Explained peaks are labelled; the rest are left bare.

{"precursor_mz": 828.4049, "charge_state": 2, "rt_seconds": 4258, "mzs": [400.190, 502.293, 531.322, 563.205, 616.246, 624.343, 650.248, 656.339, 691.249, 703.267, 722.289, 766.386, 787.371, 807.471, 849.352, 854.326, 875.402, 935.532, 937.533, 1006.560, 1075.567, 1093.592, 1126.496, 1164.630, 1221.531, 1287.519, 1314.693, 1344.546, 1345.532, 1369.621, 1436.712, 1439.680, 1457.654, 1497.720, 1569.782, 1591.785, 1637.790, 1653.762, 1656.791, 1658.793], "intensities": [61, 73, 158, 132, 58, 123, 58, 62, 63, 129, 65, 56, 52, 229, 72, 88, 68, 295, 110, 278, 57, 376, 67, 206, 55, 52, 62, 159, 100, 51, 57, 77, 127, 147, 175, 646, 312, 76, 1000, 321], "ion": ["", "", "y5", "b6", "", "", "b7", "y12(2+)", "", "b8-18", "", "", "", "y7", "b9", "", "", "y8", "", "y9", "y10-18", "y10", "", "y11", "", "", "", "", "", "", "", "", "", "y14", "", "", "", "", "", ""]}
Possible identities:
- ASGEM[Oxidation]ASAQYITAALR: secure
PTMs: oxidation on M5 | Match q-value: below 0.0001 | Source protein: Ubiquitin carboxyl-terminal hydrolase 14 (USP14, P54578) | Position in protein: 142-157 | Protein's organism: Homo sapiens | Observed mass: 1654.795 Da | Stretches of unproven order: A1-S2, G3-E4, Y10-I11, T12-R16

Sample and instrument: Organism(s): Homo sapiens. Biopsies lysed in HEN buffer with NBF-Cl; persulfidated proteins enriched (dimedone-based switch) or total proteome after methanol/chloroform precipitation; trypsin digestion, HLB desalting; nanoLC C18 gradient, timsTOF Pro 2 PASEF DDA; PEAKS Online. Conditions of this sample: material: esophageal biopsy. Digestion: trypsin. Instrument for these spectra: timsTOF Pro 2.